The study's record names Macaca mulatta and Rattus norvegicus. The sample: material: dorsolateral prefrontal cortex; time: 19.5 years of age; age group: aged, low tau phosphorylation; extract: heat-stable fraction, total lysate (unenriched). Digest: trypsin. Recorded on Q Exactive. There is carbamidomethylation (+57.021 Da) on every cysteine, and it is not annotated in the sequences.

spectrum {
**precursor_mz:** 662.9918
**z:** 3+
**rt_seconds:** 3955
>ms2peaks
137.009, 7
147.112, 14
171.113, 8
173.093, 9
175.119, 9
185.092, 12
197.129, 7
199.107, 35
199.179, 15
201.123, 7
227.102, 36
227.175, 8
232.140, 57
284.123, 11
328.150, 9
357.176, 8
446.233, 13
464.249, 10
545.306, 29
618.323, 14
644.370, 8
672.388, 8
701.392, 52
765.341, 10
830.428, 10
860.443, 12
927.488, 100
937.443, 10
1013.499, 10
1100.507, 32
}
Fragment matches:
* 173.093 = b2
* 175.119 = y1
* 199.107 = internal EP-CO
* 227.102 = internal EP
* 232.140 = y2
* 284.123 = internal PEG
* 328.150 = internal TEP
* 357.176 = b4-H2O
* 446.233 = y4
* 464.249 = y9^2
* 545.306 = y5
* 644.370 = y6
* 701.392 = y7
* 830.428 = y8
* 927.488 = y9
Rank 1: ATTTEPETTQPEGVVVN(+0.98)GR, high
Modifications: deamidation on N17
Explained intensity: 69%
Bonds covered: 9 of 18
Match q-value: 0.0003
From protein: Adducin 2 (ADD2, F7CGX1)
Residues: 634-652
Taxon: Macaca mulatta
Observed mass: 1985.954 Da